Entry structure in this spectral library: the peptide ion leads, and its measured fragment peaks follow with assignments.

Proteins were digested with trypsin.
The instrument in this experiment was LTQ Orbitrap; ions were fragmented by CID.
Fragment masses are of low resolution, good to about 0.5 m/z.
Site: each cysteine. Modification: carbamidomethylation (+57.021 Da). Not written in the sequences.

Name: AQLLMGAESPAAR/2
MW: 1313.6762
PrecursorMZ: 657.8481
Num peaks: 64
200.1 6 b2
313.2 14 b3
373.3 9
414.3 44 y4
426.3 13 b4
486.4 24
487.3 5
501.3 49 y5
529.5 7 a5
540.3 9 b5-17
547.6 7
557.3 28 b5
558.4 11
580.1 7
594.7 5
597.4 8 b6-17
603.4 5
610.8 6
614.4 24 b6
615.4 8 b6+i
628.7 6
629.7 7
630.5 48 y6
631.6 5 y6+i
635.3 5
636.7 6
639.2 6
640.3 15
643.0 8
644.1 5
645.2 9
646.1 17
648.3 11
648.9 14 prec-18^2
649.7 6
685.2 19
686.4 7
687.9 5
699.5 9
701.3 25 y7
741.6 7
742.4 5
746.4 5
756.5 6
758.5 100 y8
759.5 5 y8+i
770.0 6
796.4 7 b8-18
814.3 27 b8
827.4 19
828.4 14
871.5 5 y9-18
872.3 5
880.3 10
883.5 5 b9-18
889.5 72 y9
890.5 6 y9+i
901.4 33 b9
921.9 5
940.6 10
941.5 8
1002.5 23 y10
1115.7 14 y11
1140.7 10 b12
Confidence: 0.99

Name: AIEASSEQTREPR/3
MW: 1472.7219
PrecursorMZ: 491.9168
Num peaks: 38
157.1 3
185.1 5 b2
204.2 2
272.2 3 y2
314.2 1
342.6 3
377.3 1
385.3 1
386.2 5
386.9 2
394.2 1
418.7 2
424.7 3
445.5 1
446.5 1
458.4 1
468.7 2
471.6 4
473.2 1
473.9 2
480.0 4
482.5 10
483.5 1
502.1 6 y8^2
536.5 3 y9-18^2
537.5 2
545.5 14 y9^2
567.3 1
580.9 19 y10^2
581.6 4
602.2 1
636.6 11 y11-18^2
645.4 100 y11^2
646.0 30
777.3 1
778.3 2
779.5 1
1018.4 1
Confidence: 0.99

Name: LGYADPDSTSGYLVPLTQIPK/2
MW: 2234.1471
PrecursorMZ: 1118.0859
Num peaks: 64
440.4 4
492.3 2 a5
518.0 2
520.4 7 b5
525.5 4
535.5 3
553.4 7
586.6 2
652.5 2
672.3 2
732.4 5 b7
778.8 2
796.5 100 y7
797.6 13 y7+i
819.4 3 b8
821.6 4
823.4 2
850.0 2
858.6 10 y16^2
885.6 2
895.7 20 y8
896.8 5 y8+i
902.3 6 b9-18
916.0 2 y17^2
920.4 7 b9
921.4 3 b9+i
989.6 3 b10-18
1007.7 4 b10
1008.6 18 y9
1009.8 2 y9+i
1033.3 3 y19^2
1061.8 2 y20^2
1064.5 3 b11
1100.3 3
1100.9 2
1171.7 4 y10
1191.4 2
1209.6 2 b12-18
1210.7 2 y11-18
1227.6 11 b12
1228.8 8
1229.7 2
1241.8 2
1315.7 13 y12
1323.0 3
1326.5 2
1340.6 11 b13
1341.8 3
1403.5 5
1404.7 3
1416.8 3 y13
1421.7 9 b14-18
1422.8 3 b14-18+i
1439.6 47 b14
1440.5 15 b14+i
1504.0 9 y14
1649.8 2 b16
1715.9 32 y16
1717.0 12 y16+i
1750.8 3 b17
1830.8 3
1991.8 2
1992.6 7
1993.5 5
Confidence: 0.99

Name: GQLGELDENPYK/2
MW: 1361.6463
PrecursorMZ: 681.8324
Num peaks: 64
299.2 12 b3
356.3 6 b4
407.3 38 y3
413.3 4
422.1 4
450.2 12
467.3 9 b5-18
468.4 7
485.3 12 b5
506.2 6
521.4 36 y4
563.3 5
580.6 18 y10-18^2 or b6-18
581.6 15
589.4 74 y10^2
598.4 17 b6
605.4 10
610.5 67
614.8 5
615.6 6
650.4 29 y5
651.3 9 y5+i
656.1 5
659.4 5
660.5 6
663.8 11
664.5 60
665.7 4
668.3 4
669.6 5
670.5 5
672.2 11
673.3 15
695.3 7 b7-18
710.0 9
713.5 11 b7
739.4 5
745.9 5
765.5 82 y6
766.4 7 y6+i
808.5 5
824.5 7 b8-18
825.5 4
831.2 4
842.4 11 b8
843.4 4 b8+i
878.5 80 y7
879.6 11 y7+i
907.4 4
915.0 21
915.7 11
921.4 8
922.3 5
938.4 7 b9-18
939.5 12 b9-17
956.4 18 b9
957.5 6 b9+i
1007.5 24 y8
1064.5 100 y9
1065.5 16 y9+i
1177.5 57 y10
1178.6 12 y10+i
1216.7 9 b11
1217.6 5 b11+i
Confidence: 0.99

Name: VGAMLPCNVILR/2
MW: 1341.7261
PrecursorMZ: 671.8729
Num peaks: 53
260.1 1
283.3 3
288.3 2
296.3 1
314.3 1
331.2 1
341.5 1
345.2 3
359.3 2
373.3 7
379.4 1
396.4 3
399.3 1
401.4 3 y3
427.2 4
436.4 3 y7^2
444.3 6 a5
472.3 15 b5
493.0 3 y8^2
541.3 1
542.1 1
550.5 1
558.4 1
594.1 1
614.6 2 y5
626.8 1
636.9 1
637.7 1
649.5 1
653.4 2
654.0 1
658.2 3
659.0 1
660.1 1
661.1 1
662.2 2
686.5 2
697.5 3
698.5 1
758.3 1
774.4 2 y6
784.5 2
815.0 1
835.8 1
871.6 100 y7
872.6 10 y7+i
914.4 1
942.5 1
984.6 15 y8
985.7 1 y8+i
1055.6 1
1115.6 1
1168.6 3 b11
Confidence: 0.99

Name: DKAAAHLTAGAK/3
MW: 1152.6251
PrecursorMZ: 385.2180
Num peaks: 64
129.1 10 y1-18
130.2 3
147.1 3 y1
208.9 7
226.2 17 b2-18
227.2 4
240.1 2
244.2 6 b2
256.2 4
275.0 4
280.4 3
283.1 2
283.7 5
284.4 2
288.7 6
297.3 10 b3-18
298.0 17 b6^2
315.2 3 b3
325.1 2
335.5 6
340.2 7
341.2 35
341.8 11
345.3 3
347.0 83 y11^3
349.4 9 y7^2
350.4 4
351.1 2
354.3 7 b7^2
354.9 2
357.4 3
367.3 8
373.7 74
376.1 4
378.8 4
379.6 7
411.4 4
420.5 17 y9^2
424.4 2
425.3 2
438.5 3
447.2 31 y5
448.3 4 y5+i
456.0 100 y10^2
457.4 7 b5
460.9 2
469.0 3
478.4 2
479.3 2
481.3 3
486.5 3
490.6 2
495.4 7
496.0 4
499.6 2
504.4 8 b11^2
513.3 3
542.4 3
560.4 22 y6
561.3 5 y6+i
576.5 3
594.3 8 b6
600.4 2
764.5 2
Confidence: 0.99